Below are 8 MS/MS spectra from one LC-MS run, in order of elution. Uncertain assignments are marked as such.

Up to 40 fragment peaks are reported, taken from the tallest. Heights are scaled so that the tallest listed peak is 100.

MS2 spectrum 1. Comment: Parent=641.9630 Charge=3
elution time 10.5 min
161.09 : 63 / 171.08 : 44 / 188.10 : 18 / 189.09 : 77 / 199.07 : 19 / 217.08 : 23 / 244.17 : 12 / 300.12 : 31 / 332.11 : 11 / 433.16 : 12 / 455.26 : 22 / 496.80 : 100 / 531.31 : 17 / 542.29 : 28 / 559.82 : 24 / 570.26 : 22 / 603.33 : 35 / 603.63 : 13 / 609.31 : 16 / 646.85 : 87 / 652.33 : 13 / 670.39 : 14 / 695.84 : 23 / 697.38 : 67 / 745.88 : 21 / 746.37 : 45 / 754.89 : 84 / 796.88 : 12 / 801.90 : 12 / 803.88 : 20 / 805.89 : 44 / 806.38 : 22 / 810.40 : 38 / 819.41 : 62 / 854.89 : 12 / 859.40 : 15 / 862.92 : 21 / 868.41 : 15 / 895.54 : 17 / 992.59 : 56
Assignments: 244.17 [y2], 455.26 [y5], 542.29 [y6], 670.39 [y7], 895.54 [y9], 992.59 [y10], 496.80 [y10²⁺], 652.33 [y13²⁺], 695.84 [y14²⁺], 746.37 [y15²⁺], 803.88 [y16²⁺], 868.41 [y17²⁺], 189.09 [b2], 433.16 [b4], 531.31 [y11-H3PO4²⁺], 559.82 [y12-H3PO4²⁺], 603.33 [y13-H3PO4²⁺], 646.85 [y14-H3PO4²⁺], 697.38 [y15-H3PO4²⁺], 754.89 [y16-H3PO4²⁺], 819.41 [y17-H3PO4²⁺], 859.40 [y17-H2O²⁺], 862.92 [y18-H3PO4²⁺], 171.08 [b2-H2O], 300.12 [b3-H2O], 161.09 [a2], 609.31 [precursor-H3PO4³⁺], 199.07 [SE-H2O internal], 217.08 [SE internal], 332.11 [SED internal]
ID: TSEDTSSGS[Phospho]PPKKSPGGPK 98%
Order taken from the database: T1-S2, S7-S9, P11-K12, P15-G17, P18-K19

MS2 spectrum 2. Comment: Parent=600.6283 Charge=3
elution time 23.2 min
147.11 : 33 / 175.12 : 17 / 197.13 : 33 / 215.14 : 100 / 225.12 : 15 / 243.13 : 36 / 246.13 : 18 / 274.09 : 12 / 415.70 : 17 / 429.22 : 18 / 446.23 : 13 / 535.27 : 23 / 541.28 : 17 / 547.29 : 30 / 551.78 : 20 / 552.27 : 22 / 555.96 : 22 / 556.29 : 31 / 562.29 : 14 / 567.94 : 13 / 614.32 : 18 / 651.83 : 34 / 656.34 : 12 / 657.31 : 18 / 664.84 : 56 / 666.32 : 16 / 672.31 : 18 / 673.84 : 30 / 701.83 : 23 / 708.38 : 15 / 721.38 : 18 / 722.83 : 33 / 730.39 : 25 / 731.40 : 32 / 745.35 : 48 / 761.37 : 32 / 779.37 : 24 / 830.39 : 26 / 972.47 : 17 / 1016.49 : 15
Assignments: 147.11 [y1], 731.40 [y6], 672.31 [y11²⁺], 722.83 [y12²⁺], 779.37 [y13²⁺], 243.13 [b2], 1016.49 [y9-H3PO4], 673.84 [y12-H3PO4²⁺], 730.39 [y13-H3PO4²⁺], 225.12 [b2-H2O], 215.14 [a2], 446.23 [TTKD internal]
ID: ELITTKDTS[Phospho]PEKTEK 70% / ELITTKDT[Phospho]SPEKTEK 15% / ELITT[Phospho]KDTSPEKTEK 5%
Localization is not certain.

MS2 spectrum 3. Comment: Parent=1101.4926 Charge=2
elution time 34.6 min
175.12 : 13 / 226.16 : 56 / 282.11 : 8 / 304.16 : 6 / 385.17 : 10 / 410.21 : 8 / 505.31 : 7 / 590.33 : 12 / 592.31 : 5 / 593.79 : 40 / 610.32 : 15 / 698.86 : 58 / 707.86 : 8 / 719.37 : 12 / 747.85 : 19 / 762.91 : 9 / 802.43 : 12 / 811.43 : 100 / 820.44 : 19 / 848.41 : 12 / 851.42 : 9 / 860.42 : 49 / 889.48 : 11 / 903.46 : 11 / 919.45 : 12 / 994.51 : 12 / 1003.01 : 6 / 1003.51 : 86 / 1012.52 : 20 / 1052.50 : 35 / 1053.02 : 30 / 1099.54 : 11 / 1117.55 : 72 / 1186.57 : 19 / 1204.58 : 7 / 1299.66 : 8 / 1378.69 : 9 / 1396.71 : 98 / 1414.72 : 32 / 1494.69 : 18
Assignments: 175.12 [y1], 304.16 [y2], 590.33 [y5], 719.37 [y6], 848.41 [y7], 919.45 [y8], 1117.55 [y10], 1494.69 [y13], 747.85 [y13²⁺], 860.42 [y15²⁺], 1099.54 [y10-H2O], 1186.57 [y11-H3PO4], 593.79 [y11-H3PO4²⁺], 1299.66 [y12-H3PO4], 1396.71 [y13-H3PO4], 698.86 [y13-H3PO4²⁺], 762.91 [y14-H3PO4²⁺], 811.43 [y15-H3PO4²⁺], 851.42 [y15-H2O²⁺], 385.17 [b4-H3PO4], 610.32 [b6-H3PO4], 1052.50 [precursor-H3PO4²⁺], 226.16 [PK internal]
ID: S[Phospho]LSDPKPLS[Phospho]PTAEESAKER 55% / SLS[Phospho]DPKPLS[Phospho]PTAEESAKER 40%
Localization is not certain.

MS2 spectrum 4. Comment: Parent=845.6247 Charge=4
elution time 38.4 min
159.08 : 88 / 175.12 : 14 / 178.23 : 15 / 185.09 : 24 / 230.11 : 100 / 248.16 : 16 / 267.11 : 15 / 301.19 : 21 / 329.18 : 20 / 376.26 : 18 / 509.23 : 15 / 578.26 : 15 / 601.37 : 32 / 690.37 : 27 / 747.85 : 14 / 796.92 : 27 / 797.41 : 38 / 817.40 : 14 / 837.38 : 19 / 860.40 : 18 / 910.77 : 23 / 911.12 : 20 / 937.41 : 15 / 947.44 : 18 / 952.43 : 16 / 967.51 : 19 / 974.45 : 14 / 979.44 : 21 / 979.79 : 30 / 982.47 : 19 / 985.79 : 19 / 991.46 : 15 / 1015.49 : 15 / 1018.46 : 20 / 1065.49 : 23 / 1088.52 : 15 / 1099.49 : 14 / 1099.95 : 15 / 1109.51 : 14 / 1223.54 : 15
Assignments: 248.16 [y2], 376.26 [y3], 601.37 [y5], 301.19 [y5²⁺], 1065.49 [y9], 159.08 [b2], 230.11 [b3], 329.18 [b4]
ID: SAAVLEEHAQEDTAQETHLSS[Phospho]PAES[Phospho]PQKTK 55% / SAAVLEEHAQEDT[Phospho]AQETHLSSPAES[Phospho]PQKTK 15% / SAAVLEEHAQEDTAQETHLS[Phospho]SPAES[Phospho]PQKTK 10% / SAAVLEEHAQEDTAQET[Phospho]HLSSPAES[Phospho]PQKTK 5%
Localization is not certain.

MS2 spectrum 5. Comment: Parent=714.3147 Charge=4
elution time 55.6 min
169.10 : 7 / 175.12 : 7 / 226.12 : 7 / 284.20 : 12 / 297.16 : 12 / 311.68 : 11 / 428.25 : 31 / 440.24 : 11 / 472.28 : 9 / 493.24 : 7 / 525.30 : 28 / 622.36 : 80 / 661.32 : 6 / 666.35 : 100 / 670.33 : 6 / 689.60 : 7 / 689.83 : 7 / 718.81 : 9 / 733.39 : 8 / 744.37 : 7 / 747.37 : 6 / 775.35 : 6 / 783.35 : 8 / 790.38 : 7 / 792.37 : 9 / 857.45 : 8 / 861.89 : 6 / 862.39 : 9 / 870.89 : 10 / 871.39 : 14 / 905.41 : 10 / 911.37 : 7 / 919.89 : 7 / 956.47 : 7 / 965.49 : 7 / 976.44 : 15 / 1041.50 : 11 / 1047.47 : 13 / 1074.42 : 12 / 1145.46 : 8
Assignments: 428.25 [y4], 525.30 [y5], 622.36 [y6], 311.68 [y6²⁺], 744.37 [b6], 857.45 [b7], 733.39 [y7-NH3], 1041.50 [b9-H3PO4], 718.81 [b12-H3PO4²⁺], 226.12 [GPA internal], 297.16 [PAQ internal]
ID: FPVREDLS[Phospho]DVT[Phospho]DEDTGPAQPPPPSK 50% / FPVREDLS[Phospho]DVTDEDT[Phospho]GPAQPPPPSK 35%
Localization is not certain.

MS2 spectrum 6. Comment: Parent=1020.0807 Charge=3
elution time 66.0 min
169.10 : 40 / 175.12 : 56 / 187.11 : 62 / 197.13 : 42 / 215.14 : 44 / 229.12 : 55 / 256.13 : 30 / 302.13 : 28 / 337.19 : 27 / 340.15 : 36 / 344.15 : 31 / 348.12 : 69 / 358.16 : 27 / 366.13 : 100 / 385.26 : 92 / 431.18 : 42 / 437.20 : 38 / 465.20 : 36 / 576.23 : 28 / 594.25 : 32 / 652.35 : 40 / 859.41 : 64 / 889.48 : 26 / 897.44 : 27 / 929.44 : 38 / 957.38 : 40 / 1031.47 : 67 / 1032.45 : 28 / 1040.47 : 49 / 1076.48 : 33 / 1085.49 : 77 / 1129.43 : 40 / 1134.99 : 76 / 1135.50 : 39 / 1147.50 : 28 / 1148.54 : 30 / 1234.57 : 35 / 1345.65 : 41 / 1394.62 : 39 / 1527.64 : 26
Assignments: 175.12 [y1], 385.26 [y3], 957.38 [y8], 1129.43 [y10], 366.13 [b3], 465.20 [b4], 594.25 [b5], 1148.54 [b11], 859.41 [y8-H3PO4], 1031.47 [y10-H3PO4], 348.12 [b3-H2O], 576.23 [b5-H2O], 437.20 [a4], 256.13 [PAS internal], 302.13 [SDV internal], 344.15 [DVE internal], 431.18 [SDVE internal]
ID: YSDVEVPASVTGHSFAS[Phospho]DGDSGTC[Carbamidomethyl]S[Phospho]PLR 40% / YSDVEVPASVTGHS[Phospho]FASDGDSGTC[Carbamidomethyl]S[Phospho]PLR 15% / YSDVEVPASVTGHSFAS[Phospho]DGDSGT[Phospho]C[Carbamidomethyl]SPLR 10% / YSDVEVPAS[Phospho]VTGHSFASDGDSGTC[Carbamidomethyl]S[Phospho]PLR 5%
Localization is not certain.

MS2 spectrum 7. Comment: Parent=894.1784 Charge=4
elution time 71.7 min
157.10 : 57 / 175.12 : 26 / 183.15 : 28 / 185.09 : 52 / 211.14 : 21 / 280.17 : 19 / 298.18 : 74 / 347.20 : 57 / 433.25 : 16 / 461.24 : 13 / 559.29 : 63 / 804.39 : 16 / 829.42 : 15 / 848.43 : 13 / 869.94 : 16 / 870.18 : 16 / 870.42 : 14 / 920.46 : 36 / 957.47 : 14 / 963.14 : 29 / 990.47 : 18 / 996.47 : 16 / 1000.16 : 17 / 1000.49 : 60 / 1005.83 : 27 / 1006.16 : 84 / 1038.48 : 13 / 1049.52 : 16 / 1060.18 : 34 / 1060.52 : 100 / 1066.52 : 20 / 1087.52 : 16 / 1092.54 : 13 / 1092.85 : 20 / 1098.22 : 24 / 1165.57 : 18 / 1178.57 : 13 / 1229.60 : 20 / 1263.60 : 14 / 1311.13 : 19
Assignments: 175.12 [y1], 347.20 [y3], 559.29 [y5], 1038.48 [y28³⁺], 1092.85 [y29³⁺], 185.09 [b2], 298.18 [b3], 461.24 [b4], 1263.60 [y13-H3PO4], 280.17 [b3-H2O], 1087.52 [b9-NH3], 157.10 [a2], 433.25 [a4]
ID: SPLYQEC[Carbamidomethyl]LLAEAEGRPLREPGSSHLGS[Phospho]PDTAR 50% / SPLYQEC[Carbamidomethyl]LLAEAEGRPLREPGSS[Phospho]HLGSPDTAR 5%
Localization is not certain.

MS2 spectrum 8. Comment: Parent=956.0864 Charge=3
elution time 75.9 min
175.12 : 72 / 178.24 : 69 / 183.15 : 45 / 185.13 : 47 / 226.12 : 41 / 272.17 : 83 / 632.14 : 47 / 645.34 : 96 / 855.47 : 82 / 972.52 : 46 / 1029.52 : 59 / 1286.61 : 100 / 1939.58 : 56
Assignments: 175.12 [y1], 272.17 [y2], 645.34 [y5], 855.47 [y7], 1029.52 [y9], 1286.61 [y11], 185.13 [b2]
ID: ALATPSTPPNS[Phospho]PAQS[Phospho]PC[Carbamidomethyl]SSPLPFEPR 20% / ALAT[Phospho]PSTPPNSPAQS[Phospho]PC[Carbamidomethyl]SSPLPFEPR 15% / ALAT[Phospho]PSTPPNS[Phospho]PAQSPC[Carbamidomethyl]SSPLPFEPR 10% / ALATPST[Phospho]PPNSPAQS[Phospho]PC[Carbamidomethyl]SSPLPFEPR 10%
Localization is not certain.

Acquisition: The sample was prepared from Mus musculus. The sample: strain: C57; material: sensorimotor cortex homogenate; treatment: monomeric alpha-synuclein (control); time: 3 months post-injection; extract: phosphopeptide enrichment (PolyMAC). The digesting enzyme was trypsin. Instrument: Orbitrap Fusion Lumos, HCD.